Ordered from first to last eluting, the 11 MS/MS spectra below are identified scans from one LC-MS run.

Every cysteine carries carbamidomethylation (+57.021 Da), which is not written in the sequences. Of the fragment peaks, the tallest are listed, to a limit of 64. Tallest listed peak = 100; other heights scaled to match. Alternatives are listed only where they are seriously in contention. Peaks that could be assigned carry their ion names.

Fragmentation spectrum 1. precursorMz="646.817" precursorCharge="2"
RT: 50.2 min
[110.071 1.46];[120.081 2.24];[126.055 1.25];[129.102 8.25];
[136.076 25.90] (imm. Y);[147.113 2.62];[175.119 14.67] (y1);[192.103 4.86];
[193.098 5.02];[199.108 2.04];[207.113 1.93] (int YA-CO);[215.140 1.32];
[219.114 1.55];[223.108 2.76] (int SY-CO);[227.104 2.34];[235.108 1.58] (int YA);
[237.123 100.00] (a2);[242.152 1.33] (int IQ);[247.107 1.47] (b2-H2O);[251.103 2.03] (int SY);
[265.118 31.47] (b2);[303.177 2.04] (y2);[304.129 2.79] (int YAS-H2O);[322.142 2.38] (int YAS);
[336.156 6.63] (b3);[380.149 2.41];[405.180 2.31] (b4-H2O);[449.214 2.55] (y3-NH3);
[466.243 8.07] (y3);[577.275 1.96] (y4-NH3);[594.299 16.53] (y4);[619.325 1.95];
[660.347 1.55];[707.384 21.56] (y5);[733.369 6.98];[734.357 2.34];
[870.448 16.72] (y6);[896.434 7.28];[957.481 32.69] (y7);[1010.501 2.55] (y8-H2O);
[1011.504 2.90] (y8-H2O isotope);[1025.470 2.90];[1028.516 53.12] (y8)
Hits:
* TYASYIQYQR - near certain, 99%
Calculated monoisotopic mass: 1291.6197 Da; Neutral mass: 1291.619 Da
Another precursor seems to contribute: GGGPEYNAEMLR/2 at m/z 647.30, with y5 619.325 | y6 733.369 | y7 896.434 | y8 1025.470

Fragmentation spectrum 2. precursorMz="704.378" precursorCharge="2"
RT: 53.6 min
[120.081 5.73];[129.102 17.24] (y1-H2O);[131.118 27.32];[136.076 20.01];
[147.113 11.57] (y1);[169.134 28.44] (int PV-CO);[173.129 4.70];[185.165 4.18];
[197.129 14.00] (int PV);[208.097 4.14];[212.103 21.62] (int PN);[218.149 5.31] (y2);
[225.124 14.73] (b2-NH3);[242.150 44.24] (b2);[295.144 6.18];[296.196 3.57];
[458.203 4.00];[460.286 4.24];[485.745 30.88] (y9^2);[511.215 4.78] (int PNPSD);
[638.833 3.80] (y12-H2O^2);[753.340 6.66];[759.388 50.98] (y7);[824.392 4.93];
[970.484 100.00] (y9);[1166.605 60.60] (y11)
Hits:
* IQPVPNPSDIEAK - very likely, 90%
Calculated monoisotopic mass: 1406.7405 Da; Neutral mass: 1406.741 Da

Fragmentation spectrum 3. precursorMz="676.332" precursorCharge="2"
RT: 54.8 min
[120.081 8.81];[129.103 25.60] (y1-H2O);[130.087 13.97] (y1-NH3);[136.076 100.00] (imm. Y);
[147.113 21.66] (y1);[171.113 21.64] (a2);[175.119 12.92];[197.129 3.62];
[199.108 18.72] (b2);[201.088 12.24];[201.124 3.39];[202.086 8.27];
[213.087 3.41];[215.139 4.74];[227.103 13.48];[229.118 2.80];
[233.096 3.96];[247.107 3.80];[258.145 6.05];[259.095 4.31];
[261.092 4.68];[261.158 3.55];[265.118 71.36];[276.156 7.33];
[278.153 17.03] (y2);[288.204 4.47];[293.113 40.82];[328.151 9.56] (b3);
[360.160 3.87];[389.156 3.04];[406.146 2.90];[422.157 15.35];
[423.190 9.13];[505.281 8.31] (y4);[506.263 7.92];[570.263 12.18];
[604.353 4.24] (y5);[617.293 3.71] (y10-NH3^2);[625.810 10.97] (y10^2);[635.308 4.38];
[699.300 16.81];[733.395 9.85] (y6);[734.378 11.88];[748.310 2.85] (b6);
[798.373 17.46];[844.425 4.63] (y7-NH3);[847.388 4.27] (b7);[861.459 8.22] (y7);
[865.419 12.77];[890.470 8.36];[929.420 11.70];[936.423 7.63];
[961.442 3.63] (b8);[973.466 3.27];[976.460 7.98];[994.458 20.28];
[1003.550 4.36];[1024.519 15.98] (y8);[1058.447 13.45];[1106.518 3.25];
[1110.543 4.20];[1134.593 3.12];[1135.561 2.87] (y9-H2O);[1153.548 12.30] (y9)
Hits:
* TPEYQEVNIMK - near certain, 99%
Calculated monoisotopic mass: 1350.6490 Da; Neutral mass: 1350.649 Da

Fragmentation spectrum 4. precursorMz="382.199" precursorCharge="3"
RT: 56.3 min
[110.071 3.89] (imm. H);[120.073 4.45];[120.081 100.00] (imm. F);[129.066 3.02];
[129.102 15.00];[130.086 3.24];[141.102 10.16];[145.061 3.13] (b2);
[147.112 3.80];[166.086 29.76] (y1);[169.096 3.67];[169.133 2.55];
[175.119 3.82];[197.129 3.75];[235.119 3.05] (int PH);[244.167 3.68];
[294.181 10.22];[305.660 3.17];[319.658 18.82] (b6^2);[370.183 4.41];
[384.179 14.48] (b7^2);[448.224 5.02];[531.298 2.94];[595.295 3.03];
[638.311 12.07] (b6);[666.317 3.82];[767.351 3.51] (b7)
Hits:
* SGMKPHELVF - very likely, 90%
Calculated monoisotopic mass: 1143.5747 Da; Neutral mass: 1143.575 Da

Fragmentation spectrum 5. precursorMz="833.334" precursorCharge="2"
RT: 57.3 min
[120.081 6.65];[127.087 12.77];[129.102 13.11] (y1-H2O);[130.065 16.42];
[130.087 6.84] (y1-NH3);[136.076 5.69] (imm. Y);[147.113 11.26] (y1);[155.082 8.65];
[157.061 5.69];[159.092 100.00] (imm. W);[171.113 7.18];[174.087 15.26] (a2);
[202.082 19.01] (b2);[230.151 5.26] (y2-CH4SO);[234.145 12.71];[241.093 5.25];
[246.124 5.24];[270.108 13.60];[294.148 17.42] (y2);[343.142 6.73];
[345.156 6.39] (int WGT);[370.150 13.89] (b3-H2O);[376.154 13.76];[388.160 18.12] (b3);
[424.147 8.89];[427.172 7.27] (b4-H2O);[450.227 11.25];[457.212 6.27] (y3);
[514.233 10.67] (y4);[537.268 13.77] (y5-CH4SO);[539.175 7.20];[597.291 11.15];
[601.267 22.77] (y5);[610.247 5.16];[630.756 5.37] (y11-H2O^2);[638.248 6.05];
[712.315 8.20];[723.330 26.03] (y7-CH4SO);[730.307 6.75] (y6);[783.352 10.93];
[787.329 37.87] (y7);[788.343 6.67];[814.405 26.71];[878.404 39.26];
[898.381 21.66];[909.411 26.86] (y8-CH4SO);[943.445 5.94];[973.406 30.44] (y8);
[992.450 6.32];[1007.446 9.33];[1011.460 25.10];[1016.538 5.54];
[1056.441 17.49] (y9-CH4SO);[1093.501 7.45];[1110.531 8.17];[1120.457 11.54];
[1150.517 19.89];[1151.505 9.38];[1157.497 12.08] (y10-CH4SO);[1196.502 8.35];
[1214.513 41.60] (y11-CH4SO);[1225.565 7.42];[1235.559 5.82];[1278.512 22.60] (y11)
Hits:
* NSWGTM[+15.9949]WGESGYM[+15.9949]K - near certain, 99%
Calculated monoisotopic mass: 1664.6599 Da; Neutral mass: 1664.653 Da

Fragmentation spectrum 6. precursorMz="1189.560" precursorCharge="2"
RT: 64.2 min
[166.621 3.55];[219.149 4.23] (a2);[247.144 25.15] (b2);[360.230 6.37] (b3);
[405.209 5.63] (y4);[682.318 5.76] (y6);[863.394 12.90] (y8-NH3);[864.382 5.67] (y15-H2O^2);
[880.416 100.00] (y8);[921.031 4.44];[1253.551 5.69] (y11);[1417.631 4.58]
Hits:
* VFLVSSNNTYCNVPTNYNSGK - very likely, 90%
Calculated monoisotopic mass: 2377.1009 Da; Neutral mass: 2377.105 Da

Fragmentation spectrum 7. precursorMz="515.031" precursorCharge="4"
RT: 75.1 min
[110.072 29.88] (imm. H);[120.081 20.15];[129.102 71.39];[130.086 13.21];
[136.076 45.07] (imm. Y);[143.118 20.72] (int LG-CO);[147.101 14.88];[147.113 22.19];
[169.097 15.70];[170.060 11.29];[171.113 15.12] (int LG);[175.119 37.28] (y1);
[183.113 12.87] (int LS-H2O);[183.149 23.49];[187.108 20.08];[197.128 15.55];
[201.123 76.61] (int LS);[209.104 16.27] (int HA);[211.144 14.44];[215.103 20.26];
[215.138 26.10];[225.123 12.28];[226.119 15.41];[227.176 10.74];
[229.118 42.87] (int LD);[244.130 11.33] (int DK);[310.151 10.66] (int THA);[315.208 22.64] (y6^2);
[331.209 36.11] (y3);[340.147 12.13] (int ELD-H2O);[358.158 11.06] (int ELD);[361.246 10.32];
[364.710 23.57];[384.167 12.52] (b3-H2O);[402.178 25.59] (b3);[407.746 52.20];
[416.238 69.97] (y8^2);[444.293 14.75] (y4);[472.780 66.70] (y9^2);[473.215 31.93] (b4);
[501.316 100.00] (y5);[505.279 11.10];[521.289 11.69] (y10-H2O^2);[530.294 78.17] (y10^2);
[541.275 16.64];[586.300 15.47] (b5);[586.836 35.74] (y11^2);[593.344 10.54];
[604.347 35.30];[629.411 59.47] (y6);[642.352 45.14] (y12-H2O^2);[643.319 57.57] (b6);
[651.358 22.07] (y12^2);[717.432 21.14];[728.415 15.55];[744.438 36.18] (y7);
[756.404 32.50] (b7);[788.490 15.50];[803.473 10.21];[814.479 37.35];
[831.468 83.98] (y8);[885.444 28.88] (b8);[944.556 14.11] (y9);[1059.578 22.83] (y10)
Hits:
* YTHALGLELDLSDKGLGVR - near certain, 99%
Calculated monoisotopic mass: 2056.0953 Da; Neutral mass: 2056.095 Da

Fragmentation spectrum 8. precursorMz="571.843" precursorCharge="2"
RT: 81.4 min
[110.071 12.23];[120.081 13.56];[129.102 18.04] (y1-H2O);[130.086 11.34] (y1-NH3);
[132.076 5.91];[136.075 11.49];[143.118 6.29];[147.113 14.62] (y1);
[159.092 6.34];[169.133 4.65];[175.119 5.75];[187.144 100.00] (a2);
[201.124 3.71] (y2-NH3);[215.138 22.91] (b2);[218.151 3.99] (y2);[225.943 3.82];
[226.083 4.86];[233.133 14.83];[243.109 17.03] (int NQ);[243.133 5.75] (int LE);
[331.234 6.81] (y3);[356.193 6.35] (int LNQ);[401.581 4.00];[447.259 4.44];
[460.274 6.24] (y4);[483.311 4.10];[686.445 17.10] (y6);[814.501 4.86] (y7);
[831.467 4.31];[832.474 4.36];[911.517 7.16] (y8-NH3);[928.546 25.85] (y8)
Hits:
* TLNQLLELAK - near certain, 99%
Calculated monoisotopic mass: 1141.6707 Da; Neutral mass: 1141.671 Da

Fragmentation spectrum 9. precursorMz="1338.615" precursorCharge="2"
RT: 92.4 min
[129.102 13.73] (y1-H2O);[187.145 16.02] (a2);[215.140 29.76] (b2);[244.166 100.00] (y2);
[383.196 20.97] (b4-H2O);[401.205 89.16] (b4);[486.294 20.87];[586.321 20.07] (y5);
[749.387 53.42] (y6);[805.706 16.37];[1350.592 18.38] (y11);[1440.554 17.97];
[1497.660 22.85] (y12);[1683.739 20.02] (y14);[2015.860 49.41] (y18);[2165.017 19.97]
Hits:
* TLADIFSSGTGEFDEEEVYENVPK - very likely, 90%
Calculated monoisotopic mass: 2675.2126 Da; Neutral mass: 2675.215 Da

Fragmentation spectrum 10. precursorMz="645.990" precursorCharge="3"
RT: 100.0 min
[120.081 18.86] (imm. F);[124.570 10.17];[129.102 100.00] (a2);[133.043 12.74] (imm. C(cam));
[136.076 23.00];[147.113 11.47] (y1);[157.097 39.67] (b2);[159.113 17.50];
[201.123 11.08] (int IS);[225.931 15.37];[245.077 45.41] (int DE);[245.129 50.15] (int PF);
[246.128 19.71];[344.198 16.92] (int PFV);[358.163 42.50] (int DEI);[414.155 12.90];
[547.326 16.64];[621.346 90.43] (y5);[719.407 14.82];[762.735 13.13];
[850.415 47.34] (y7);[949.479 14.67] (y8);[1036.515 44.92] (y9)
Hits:
* GVDEILCISVNDPFVMK - very likely, 90%
Calculated monoisotopic mass: 1934.9482 Da; Neutral mass: 1934.948 Da

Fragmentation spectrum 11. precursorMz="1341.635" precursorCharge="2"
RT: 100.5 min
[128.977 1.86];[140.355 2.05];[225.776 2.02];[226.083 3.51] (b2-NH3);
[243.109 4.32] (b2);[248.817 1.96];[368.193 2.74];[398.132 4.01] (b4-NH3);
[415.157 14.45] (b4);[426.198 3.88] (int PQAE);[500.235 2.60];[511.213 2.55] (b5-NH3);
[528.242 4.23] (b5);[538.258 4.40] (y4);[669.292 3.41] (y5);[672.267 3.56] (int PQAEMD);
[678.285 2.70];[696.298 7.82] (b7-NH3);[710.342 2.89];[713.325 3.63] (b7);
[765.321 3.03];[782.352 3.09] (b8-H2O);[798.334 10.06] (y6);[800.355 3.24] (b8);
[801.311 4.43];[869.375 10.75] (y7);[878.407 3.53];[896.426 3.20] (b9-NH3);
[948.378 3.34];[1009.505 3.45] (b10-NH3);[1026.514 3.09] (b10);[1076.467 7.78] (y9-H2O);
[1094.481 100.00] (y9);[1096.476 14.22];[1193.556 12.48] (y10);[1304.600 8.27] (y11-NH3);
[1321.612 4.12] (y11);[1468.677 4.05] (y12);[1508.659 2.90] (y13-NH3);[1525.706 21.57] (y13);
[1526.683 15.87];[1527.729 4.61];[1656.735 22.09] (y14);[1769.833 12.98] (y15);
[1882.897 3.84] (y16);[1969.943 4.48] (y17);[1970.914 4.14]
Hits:
* NQGDINASLLMGFQVPQAEMDEFK - near certain, 99%
Calculated monoisotopic mass: 2681.2465 Da; Neutral mass: 2681.255 Da

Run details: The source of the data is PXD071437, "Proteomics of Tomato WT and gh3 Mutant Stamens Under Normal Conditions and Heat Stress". Sample: Solanum lycopersicum. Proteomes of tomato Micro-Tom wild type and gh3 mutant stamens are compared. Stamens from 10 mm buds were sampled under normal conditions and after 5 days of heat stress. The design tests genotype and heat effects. Sample conditions: strain: Micro-Tom; material: stamens from 10 mm floral buds. The digesting enzyme was trypsin. Which instrument? Q Exactive.